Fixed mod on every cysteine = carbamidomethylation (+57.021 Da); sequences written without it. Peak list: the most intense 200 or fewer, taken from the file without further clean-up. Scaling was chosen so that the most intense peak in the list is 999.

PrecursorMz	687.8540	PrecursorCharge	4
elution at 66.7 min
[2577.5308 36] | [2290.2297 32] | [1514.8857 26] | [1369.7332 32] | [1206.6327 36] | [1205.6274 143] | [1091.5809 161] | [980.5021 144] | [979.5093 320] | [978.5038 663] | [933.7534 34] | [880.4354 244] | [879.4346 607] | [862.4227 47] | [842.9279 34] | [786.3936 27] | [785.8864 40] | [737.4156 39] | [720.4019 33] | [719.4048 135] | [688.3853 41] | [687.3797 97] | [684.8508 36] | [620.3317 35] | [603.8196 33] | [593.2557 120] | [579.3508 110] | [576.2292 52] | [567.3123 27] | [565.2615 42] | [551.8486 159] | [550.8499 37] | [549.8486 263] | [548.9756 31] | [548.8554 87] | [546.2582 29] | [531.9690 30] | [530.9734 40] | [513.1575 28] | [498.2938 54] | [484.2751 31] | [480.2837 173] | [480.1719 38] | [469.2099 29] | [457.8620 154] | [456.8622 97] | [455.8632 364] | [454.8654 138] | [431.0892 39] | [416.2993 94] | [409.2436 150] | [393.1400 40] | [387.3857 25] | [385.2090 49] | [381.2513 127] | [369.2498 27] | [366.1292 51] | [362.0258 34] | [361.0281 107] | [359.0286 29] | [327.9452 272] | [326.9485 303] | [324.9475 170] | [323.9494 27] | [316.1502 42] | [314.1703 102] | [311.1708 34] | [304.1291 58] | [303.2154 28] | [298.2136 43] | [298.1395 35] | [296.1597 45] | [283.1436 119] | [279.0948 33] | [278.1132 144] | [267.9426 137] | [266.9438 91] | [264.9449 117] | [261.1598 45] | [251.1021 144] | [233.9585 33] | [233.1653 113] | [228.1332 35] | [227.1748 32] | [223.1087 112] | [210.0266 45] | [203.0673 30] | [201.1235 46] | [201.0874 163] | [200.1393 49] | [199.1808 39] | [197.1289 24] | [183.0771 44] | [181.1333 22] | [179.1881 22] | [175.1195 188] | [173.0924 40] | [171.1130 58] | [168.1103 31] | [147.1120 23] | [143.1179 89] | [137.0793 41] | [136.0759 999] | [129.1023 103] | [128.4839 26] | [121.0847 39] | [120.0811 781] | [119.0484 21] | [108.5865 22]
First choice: EALIAVASYFLSDYNIVCSSEIKR
Reliability: almost certain, 99%
Calculated monoisotopic mass: 2747.3840 Da | Explained intensity: 61% | Bond coverage: 13 of 23 | Organism: Homo sapiens | Neutral mass: 2747.387 Da | Residues the ladder does not order: E1-A2, I4-A5, V6-L11, S12-D13, S19-E21
Peak annotations:
136.0759: Imm-Y
120.0811: Imm-F
978.5038: y_8
879.4346: y_7
979.5093: y_8 iso1
880.4354: y_7 iso1
175.1195: y_1
480.2837: b_5-H2O
201.0874: b_2
1091.5809: y_9
409.2436: b_4-H2O
278.1132: int(YN)
251.1021: int(SY)
1205.6274: y_10
719.4048: y_6
233.1653: int(FL-CO)
223.1087: int(SY-CO)
579.3508: b_6-H2O
314.1703: b_3
416.2993: y_3
143.1179: int(AV-CO)
171.1130: int(AV)
498.2938: b_5
366.1292: int(SDY)
200.1393: y_3-NH3++
862.4227: y_7-NH3
201.1235: int(LS)
261.1598: int(FL)
296.1597: b_3-H2O
183.0771: b_2-H2O
298.2136: int(ALI)
316.1502: int(LSD)
137.0793: Imm-Y iso1
393.1400: int(DYN)
173.0924: a_2
785.8864: y_13++
121.0847: Imm-F iso1
737.4156: b_8-H2O
199.1808: int(LI-CO)
480.1719: int(SDYN)
684.8508: y_11++
1206.6327: y_10 iso1
298.1395: int(LSD-H2O)
228.1332: int(NI)
720.4019: y_6 iso1
227.1748: int(LI)
203.0673: int(SD)
469.2099: int(ASYF)
303.2154: y_2
786.3936: y_13++ iso1
369.2498: int(ALIA)

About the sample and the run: The sample under study is from Homo sapiens. Sample details: material: ejaculated spermatozoa. Enzyme used for proteolysis: trypsin. Fragmentation was carried out by HCD.